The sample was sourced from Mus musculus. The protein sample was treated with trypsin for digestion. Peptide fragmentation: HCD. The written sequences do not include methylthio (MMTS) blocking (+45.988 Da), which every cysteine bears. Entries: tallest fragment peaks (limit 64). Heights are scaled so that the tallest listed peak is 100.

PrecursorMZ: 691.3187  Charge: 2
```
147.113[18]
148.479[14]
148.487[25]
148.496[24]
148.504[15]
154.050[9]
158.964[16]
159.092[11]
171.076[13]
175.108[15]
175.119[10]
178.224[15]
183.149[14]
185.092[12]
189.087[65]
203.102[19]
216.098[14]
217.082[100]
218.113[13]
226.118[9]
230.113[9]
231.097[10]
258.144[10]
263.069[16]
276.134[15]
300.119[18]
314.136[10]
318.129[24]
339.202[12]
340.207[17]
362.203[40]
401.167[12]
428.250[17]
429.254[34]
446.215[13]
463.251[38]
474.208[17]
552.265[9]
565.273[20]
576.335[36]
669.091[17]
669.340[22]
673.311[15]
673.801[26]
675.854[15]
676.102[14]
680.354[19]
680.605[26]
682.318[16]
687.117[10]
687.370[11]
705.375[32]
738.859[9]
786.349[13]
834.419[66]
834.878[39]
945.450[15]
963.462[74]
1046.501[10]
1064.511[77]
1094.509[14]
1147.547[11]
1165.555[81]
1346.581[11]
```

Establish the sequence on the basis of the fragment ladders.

The precursor's neutral mass is 1380.623 Da, given m/z 691.3187 and charge 2+.

y series read C-terminus first; origin at water plus a proton (19.018):
y1 147.113: +128.095 = K
y3 362.203: +215.090 = tentatively N + T, or Q + S, order unknown
y4 463.251: +101.048 = T
y5 576.335: +113.084 = L/I
y6 705.375: +129.040 = E
y7 834.419: +129.044 = E
y8 963.462: +129.043 = E
y9 1064.511: +101.049 = T
y10 1165.555: +101.044 = T
Delta mass, final y ion to intact peptide (MH+): 216.08 = tentatively D + T, or E + S, order unknown

From the N-terminus, the b series, with one proton (1.007) as its origin:
b2 217.082: +216.075 = tentatively D + T, or E + S, order unknown
b3 318.129: +101.047 = T

Result: [gap 216.075]TTEEELT[gap 215.090]K, incomplete where a mass is shown. Each L may be isoleucine.

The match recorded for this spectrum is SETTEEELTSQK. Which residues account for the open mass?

SE weighs 216.075, for the gap of 216.075.
SQ weighs 215.091, for the gap of 215.090.
The whole peptide comes to 1380.626 Da, against 1380.623 measured.

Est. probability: 0.99
Matched peaks: 147.113: y1; 175.108: internal-TT-CO; 185.092: internal-TT-H2O; 189.087: a2; 203.102: internal-TT; 216.098: internal-SQ; 217.082: b2; 231.097: internal-ET; 258.144: y2-NH3; 300.119: b3-H2O; 318.129: b3; 362.203: y3; 401.167: b4-H2O; 463.251: y4; 576.335: y5; 682.318: precursor-H2O++; 687.370: y6-H2O; 705.375: y6; 834.419: y7; 945.450: y8-H2O; 963.462: y8; 1046.501: y9-H2O; 1064.511: y9; 1147.547: y10-H2O; 1165.555: y10